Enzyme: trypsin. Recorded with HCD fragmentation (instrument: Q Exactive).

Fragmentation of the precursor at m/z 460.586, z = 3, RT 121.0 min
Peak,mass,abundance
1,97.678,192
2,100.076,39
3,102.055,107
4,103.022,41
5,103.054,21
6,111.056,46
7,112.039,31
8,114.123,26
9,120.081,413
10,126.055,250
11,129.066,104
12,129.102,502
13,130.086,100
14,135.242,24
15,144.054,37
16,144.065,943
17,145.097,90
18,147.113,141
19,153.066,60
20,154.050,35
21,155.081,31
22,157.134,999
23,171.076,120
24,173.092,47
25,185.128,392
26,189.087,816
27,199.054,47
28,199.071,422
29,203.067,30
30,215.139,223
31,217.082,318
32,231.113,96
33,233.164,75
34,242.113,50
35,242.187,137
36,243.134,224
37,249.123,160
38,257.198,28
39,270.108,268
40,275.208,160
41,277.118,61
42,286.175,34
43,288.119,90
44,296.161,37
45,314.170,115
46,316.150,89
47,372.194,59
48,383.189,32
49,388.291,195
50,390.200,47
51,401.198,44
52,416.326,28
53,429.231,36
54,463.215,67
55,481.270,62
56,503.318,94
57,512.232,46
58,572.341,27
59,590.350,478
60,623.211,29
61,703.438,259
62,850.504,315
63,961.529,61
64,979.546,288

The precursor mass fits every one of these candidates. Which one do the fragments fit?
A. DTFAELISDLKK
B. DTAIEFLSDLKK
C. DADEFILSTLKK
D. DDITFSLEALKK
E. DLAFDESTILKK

Choice B, DTAIEFLSDLKK. The number of matched b and y ions is 7 for A, 10 for B, 3 for C, 3 for D and 3 for E.

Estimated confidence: confident, 99%
Identified fragments: 102.055 -> immonium E; 120.081 -> immonium F; 129.102 -> y1-H2O; 130.086 -> y1-NH3; 145.097 -> internal TA-CO; 147.113 -> y1; 155.081 -> internal TA-H2O; 157.134 -> internal AI-CO; 173.092 -> internal TA; 185.128 -> internal AI; 189.087 -> a2; 199.071 -> b2-H2O; 203.067 -> internal SD; 215.139 -> internal IE-CO; 217.082 -> b2; 242.187 -> internal LK; 243.134 -> internal IE; 249.123 -> internal EF-CO; 257.198 -> y2-H2O; 270.108 -> b3-H2O; 275.208 -> y2; 277.118 -> internal EF; 286.175 -> internal TAI; 288.119 -> b3; 296.161 -> internal AIE-H2O; 314.170 -> internal AIE; 316.150 -> internal LSD; 372.194 -> internal IEF-H2O; 383.189 -> b4-H2O; 388.291 -> y3; 390.200 -> internal IEF; 429.231 -> internal LSDL; 463.215 -> internal FLSD; 481.270 -> y8-H2O++; 503.318 -> y4; 512.232 -> b5-H2O; 572.341 -> y5-H2O; 590.350 -> y5; 703.438 -> y6; 850.504 -> y7; 961.529 -> y8-H2O; 979.546 -> y8